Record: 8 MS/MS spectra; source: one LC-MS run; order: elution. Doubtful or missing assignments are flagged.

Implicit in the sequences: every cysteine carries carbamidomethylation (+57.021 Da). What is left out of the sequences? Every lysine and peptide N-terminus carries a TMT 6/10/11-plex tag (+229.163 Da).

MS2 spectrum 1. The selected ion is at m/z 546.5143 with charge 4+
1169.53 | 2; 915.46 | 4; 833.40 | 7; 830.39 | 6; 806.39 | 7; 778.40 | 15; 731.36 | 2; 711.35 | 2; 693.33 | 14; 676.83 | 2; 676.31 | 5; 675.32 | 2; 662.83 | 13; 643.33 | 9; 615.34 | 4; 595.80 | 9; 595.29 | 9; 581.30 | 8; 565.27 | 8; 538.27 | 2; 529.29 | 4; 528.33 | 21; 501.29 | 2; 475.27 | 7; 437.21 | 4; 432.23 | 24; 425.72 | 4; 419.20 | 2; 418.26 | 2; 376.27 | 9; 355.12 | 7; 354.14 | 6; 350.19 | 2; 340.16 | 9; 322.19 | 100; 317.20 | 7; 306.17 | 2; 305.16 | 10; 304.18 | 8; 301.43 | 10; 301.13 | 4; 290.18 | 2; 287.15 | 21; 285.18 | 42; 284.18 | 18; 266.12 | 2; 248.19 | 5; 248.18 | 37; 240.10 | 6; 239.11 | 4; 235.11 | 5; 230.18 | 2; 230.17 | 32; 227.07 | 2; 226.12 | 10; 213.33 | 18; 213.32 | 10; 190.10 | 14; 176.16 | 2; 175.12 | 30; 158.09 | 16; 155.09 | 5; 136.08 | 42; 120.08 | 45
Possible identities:
1. SDDFRPQNYHQQDFR with an M+1 precursor 0.99
Species: Mus musculus
Precursor neutral mass: 2182.028 Da (M+1 peak)
Order not fixed by the main ion series: D3-R5, P6-Q7
Marked peaks: y2 322.19; Imm-F 120.08; Imm-Y 136.08; whole tag 230.17; y1 175.12; b2 432.23; y1-NH3 158.09; y5 693.33; y2-NH3 305.16; int PQ 226.12; b8²⁺ isotope 595.80; b8²⁺ 595.29; int PQN 340.16; y2-H2O 304.18; y4 565.27; b5-NH3 833.40; b1 317.20; y6 830.39; y3 437.21; int FRPQ 529.29; int YH 301.13; b5²⁺ 425.72; y5-H2O 675.32; b7²⁺ 538.27; b9²⁺ 676.83; int HQ 266.12; y3-H2O 419.20

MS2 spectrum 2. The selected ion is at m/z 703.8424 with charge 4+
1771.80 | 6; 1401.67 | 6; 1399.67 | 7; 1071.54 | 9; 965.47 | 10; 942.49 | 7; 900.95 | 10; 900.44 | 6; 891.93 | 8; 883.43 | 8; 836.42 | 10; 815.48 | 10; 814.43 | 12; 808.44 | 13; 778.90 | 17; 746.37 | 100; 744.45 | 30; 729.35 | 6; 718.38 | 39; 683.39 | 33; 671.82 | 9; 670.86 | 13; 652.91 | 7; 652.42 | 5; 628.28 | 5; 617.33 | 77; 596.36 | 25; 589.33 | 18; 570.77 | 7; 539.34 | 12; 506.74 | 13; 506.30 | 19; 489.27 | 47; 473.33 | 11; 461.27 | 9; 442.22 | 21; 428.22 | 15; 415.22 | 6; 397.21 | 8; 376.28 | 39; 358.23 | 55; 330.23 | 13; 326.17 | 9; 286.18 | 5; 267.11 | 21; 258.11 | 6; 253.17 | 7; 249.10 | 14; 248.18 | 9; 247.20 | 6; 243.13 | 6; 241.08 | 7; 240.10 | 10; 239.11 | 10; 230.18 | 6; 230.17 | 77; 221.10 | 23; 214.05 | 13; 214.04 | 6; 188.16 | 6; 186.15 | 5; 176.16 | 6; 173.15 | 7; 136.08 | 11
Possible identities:
1. QMQEHEQDSELREQMSGYK with an M+1 precursor 0.99
Species: Mus musculus
Precursor neutral mass: 2811.340 Da (M+1 peak)
Order not fixed by the main ion series: S9-E10, L11-R12
Marked peaks: b4 746.37; whole tag 230.17; b3 617.33; b1 358.23; b2 489.27; a4 718.38; y1 376.28; y4 683.39; y3 596.36; b5²⁺ 442.22; int EH 267.11; a3 589.33; y11²⁺ 778.90; int EH-H2O 249.10; b6²⁺ 506.74; a1 330.23; y9²⁺ 670.86; y5 814.43; y2 539.34; Imm-Y 136.08; y13²⁺ isotope 900.95; int EH-CO 239.11; int QE-H2O 240.10; y12²⁺ 836.42; a2 461.27; y7 1071.54; b5 883.43; y13-NH3²⁺ 891.93; b7²⁺ 570.77; y6 942.49; int EL 243.13; y13²⁺ 900.44; b4-NH3 729.35; int QE 258.11; b8²⁺ 628.28

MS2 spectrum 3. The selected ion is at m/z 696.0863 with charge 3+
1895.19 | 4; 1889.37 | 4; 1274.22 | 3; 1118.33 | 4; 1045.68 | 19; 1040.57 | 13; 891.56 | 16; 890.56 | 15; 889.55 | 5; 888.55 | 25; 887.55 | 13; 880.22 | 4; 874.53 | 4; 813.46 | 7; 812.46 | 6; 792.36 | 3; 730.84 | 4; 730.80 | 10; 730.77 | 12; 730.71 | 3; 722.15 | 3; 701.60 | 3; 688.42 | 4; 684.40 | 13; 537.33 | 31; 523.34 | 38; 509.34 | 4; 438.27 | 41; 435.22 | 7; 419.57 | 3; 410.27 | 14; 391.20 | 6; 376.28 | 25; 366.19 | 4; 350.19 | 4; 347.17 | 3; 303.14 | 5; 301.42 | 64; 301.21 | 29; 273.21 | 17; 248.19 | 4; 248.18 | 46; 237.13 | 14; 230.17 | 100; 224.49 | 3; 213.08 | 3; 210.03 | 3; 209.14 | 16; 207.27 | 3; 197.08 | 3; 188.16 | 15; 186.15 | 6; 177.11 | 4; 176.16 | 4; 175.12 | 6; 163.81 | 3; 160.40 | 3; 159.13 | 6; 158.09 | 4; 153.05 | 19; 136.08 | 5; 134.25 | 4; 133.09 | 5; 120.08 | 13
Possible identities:
1. AHVFQIDPNTKK with an M+1 precursor 0.99
Species: Mus musculus
Precursor neutral mass: 2085.237 Da (M+1 peak)
Order not fixed by the main ion series: I6-D7, P8-K11
Marked peaks: whole tag 230.17; b2 438.27; y5²⁺ 523.34; b3 537.33; b1 301.21; y1 376.28; y5 1045.68; a1 273.21; a2 410.27; b7 1040.57; Imm-F 120.08; b4 684.40; b5 isotope 813.46; b5 812.46; a3 509.34

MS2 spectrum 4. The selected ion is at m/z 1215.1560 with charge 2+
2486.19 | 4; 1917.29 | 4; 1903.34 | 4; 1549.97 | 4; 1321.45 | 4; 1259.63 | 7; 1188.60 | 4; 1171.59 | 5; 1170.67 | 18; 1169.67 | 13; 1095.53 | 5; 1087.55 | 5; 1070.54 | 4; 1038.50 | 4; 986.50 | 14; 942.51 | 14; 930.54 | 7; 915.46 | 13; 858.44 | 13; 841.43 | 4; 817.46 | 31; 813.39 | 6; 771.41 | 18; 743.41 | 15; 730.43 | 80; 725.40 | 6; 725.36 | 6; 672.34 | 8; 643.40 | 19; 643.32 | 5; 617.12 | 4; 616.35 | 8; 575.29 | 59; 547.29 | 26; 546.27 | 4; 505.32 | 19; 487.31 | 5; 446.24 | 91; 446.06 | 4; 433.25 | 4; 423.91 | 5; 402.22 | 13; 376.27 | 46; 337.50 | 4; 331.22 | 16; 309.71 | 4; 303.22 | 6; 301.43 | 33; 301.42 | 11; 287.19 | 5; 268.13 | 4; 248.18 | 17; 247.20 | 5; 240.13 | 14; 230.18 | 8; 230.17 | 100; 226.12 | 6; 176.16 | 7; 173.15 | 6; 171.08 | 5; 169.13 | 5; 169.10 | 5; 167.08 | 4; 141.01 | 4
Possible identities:
1. TDEPVSGATTAPAALSPQEK with an M+1 precursor 0.99
Species: Mus musculus
Precursor neutral mass: 2428.297 Da (M+1 peak)
Order not fixed by the main ion series: P12-A14, P17-Q18
Marked peaks: whole tag 230.17; b2 446.24; y4 730.43; b3 575.29; y1 376.27; y5 817.46; a3 547.29; y2 505.32; y9 isotope 1170.67; b5 771.41; b1 331.22; a5 743.41; int APA 240.13; b8 986.50; b6 858.44; b7 915.46; y9 1169.67; b4 672.34; y3-NH3 616.35; b11 1259.63; y6 930.54; int PQ 226.12; a1 303.22; int AP 169.10; y2-H2O 487.31; b9 1087.55; b10 1188.60

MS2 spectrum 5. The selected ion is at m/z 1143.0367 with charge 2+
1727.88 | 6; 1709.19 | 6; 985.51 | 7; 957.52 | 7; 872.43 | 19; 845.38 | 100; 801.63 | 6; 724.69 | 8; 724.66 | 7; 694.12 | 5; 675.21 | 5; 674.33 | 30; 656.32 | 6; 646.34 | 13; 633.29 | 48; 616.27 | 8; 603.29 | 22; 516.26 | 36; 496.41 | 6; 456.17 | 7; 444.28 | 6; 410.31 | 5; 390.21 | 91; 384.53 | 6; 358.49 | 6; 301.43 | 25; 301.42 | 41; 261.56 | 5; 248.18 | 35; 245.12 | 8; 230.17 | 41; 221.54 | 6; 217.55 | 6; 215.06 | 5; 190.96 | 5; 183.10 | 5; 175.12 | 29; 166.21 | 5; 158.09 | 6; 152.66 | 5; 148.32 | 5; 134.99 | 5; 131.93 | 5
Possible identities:
1. GGGDSAPTLWGPDPDQN[+0.9840]GASR 0.90
Species: Mus musculus
Precursor neutral mass: 2284.059 Da
Order not fixed by the main ion series: G1-D4, P7-T8, W10-D13, P14-D15, Q16-N17, G18-S20
Marked peaks: y8 845.38; y4 390.21; y6 633.29; whole tag 230.17; b4 516.26; b6 674.33; y1 175.12; b5 603.29; b8 872.43; a6 646.34; y6-NH3 616.27; y2-NH3 245.12; a9 957.52; int DPDQ 456.17; b9 985.51; y1-NH3 158.09; b6-H2O 656.32

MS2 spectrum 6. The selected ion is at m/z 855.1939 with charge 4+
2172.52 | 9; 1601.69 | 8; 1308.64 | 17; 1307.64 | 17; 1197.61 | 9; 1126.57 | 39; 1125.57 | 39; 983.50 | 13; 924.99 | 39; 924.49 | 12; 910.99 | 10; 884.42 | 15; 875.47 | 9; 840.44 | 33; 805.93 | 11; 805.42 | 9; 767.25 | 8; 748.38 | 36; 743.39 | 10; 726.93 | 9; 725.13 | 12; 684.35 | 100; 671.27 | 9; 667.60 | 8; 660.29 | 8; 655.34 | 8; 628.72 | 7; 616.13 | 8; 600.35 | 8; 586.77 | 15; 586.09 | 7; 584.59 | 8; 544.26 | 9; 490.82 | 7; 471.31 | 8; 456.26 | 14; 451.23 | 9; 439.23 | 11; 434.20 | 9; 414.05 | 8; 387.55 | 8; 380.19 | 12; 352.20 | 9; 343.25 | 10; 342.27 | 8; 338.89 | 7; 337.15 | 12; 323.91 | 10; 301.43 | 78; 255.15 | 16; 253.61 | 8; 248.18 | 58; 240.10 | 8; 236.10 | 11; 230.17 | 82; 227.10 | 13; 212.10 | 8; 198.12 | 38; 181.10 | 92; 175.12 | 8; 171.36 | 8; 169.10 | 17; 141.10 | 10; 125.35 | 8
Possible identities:
1. LGAEEERPGTPELAPAPM[+15.9949]QAAAVAEPMPSPR with an M+2 precursor 0.60
2. LGAEEERPGTPELAPAP[+15.9949]MQAAAVAEPMPSPR with an M+2 precursor 0.25
Too few site-determining ions to place the modification firmly.
Species: Mus musculus
Precursor neutral mass: 3416.746 Da (M+2 peak)
Marked peaks for the leading candidate: y6 684.35; whole tag 230.17; y11 isotope 1126.57; b16²⁺ isotope 924.99; y11 1125.57; b12²⁺ 748.38; b14²⁺ 840.44; y13-NH3 isotope 1308.64; y13-NH3 1307.64; y2-NH3 255.15; y8 884.42; y4 456.26; y9 983.50; b16²⁺ 924.49; y4-NH3 439.23; b1 343.25; y8-NH3²⁺ 434.20; b3 471.31; y1 175.12; b4 600.35

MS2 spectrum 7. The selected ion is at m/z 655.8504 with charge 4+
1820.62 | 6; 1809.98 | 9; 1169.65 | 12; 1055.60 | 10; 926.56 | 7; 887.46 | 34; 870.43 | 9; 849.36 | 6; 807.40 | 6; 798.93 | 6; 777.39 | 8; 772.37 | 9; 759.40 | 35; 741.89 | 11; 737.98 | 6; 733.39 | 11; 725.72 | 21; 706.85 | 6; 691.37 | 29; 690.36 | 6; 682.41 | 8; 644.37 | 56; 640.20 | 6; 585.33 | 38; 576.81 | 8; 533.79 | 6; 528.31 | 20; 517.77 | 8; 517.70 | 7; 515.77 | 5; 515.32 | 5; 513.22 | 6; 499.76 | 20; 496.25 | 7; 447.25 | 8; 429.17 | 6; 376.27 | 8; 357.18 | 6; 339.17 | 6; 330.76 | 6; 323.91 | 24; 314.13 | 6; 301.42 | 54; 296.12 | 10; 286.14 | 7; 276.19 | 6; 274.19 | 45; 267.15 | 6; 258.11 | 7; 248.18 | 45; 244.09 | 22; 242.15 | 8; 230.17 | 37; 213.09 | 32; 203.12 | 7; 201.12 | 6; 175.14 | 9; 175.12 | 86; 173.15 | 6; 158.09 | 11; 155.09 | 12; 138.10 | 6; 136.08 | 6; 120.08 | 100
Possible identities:
1. ARLELNENPDTLHQDIQEVR with an M+1 precursor 0.99
Species: Mus musculus
Precursor neutral mass: 2619.372 Da (M+1 peak)
Order not fixed by the main ion series: A1-N6, P9-D10, L12-H13, I16-E18
Marked peaks: y1 175.12; y5 644.37; y2 274.19; b8²⁺ 585.33; whole tag 230.17; y6 759.40; y7 887.46; int PD 213.09; b10²⁺ 691.37; int NE 244.09; b7²⁺ 528.31; b8 1169.65; b11²⁺ 741.89; y1-NH3 158.09; int PDT-H2O 296.12; b7 1055.60; y7-NH3 870.43; b4-NH3 682.41; b8-NH3²⁺ 576.81; int IQ 242.15; int QE 258.11; b6 926.56; int PDT 314.13; int ELN-H2O 339.17; int ELN 357.18

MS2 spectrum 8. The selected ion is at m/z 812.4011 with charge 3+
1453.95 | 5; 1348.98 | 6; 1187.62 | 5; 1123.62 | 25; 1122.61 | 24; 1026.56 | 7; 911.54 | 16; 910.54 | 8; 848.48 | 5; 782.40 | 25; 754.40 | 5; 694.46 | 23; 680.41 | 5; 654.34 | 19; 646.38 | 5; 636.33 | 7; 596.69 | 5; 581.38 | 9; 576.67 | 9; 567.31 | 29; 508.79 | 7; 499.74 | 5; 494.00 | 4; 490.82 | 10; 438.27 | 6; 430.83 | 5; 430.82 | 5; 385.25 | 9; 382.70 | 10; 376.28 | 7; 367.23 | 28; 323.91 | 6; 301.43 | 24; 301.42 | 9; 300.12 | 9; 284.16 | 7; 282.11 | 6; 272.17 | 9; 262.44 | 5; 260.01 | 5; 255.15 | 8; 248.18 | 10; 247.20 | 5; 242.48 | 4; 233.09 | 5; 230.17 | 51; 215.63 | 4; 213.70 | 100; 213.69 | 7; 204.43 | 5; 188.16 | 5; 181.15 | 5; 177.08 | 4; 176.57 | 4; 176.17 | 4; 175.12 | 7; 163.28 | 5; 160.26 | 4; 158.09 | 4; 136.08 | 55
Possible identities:
1. HAESQYSSEPDSELLM[+15.9949]LPR with an M+1 precursor 0.70
2. HAESQYSSEP[+15.9949]DSELLMLPR with an M+1 precursor 0.20
Too few site-determining ions to place the modification firmly.
Species: Mus musculus
Precursor neutral mass: 2434.181 Da (M+1 peak)
Marked peaks for the leading candidate: Imm-Y 136.08; whole tag 230.17; b3 567.31; b1 367.23; y10-CH4SO isotope 1123.62; b5 782.40; y10-CH4SO 1122.61; y6-CH4SO 694.46; b4 654.34; y8-CH4SO isotope 911.54; b5-H2O²⁺ 382.70; y2 272.17; int PDS 300.12; y3 385.25; y5-CH4SO 581.38; y2-NH3 255.15; y8-CH4SO 910.54; b3²⁺ 284.16; b4-H2O 636.33; y1 175.12; int PDS-H2O 282.11; b2 438.27; a5 754.40; y1-NH3 158.09

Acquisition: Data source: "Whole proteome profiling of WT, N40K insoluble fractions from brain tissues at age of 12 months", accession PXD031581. The analysed material came from Mus musculus. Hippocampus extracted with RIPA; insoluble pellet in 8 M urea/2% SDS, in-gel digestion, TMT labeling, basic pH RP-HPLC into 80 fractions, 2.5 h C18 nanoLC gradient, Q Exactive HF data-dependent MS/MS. The proteins had been digested by trypsin. Instrument: Q Exactive HF (fragmentation by HCD).